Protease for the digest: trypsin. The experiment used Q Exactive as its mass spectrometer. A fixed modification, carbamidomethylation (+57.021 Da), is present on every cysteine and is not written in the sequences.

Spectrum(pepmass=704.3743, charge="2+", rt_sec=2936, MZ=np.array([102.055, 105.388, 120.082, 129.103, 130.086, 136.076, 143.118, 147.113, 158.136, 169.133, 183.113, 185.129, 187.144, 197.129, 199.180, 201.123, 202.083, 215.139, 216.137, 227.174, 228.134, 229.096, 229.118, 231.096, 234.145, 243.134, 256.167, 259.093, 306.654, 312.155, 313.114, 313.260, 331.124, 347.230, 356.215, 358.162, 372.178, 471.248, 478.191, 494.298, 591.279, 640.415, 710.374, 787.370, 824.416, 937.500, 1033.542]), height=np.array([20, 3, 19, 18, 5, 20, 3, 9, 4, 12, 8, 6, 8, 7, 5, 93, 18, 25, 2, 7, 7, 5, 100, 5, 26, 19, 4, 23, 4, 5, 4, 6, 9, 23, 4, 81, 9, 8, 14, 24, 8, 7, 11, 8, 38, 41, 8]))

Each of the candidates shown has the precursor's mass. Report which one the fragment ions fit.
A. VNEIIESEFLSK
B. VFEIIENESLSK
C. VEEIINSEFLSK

Result: C, VEEIINSEFLSK. Matches among the b and y ions: 5 for A, 3 for B and 10 for C.

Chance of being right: 99%
Matched peaks: 102.055 = E immonium, 120.082 = F immonium, 129.103 = y1-H2O, 130.086 = y1-NH3, 147.113 = y1, 199.180 = internal-II-CO, 201.123 = a2, 202.083 = internal-NS, 215.139 = internal-EI-CO, 216.137 = y2-H2O, 227.174 = internal-II, 228.134 = internal-IN, 229.118 = b2, 231.096 = internal-EE-CO, 234.145 = y2, 243.134 = internal-EI, 259.093 = internal-EE, 313.114 = internal-NSE-H2O, 331.124 = internal-NSE, 347.230 = y3, 358.162 = b3, 372.178 = internal-EEI, 471.248 = b4, 478.191 = internal-NSEF, 494.298 = y4, 710.374 = y6, 824.416 = y7, 937.500 = y8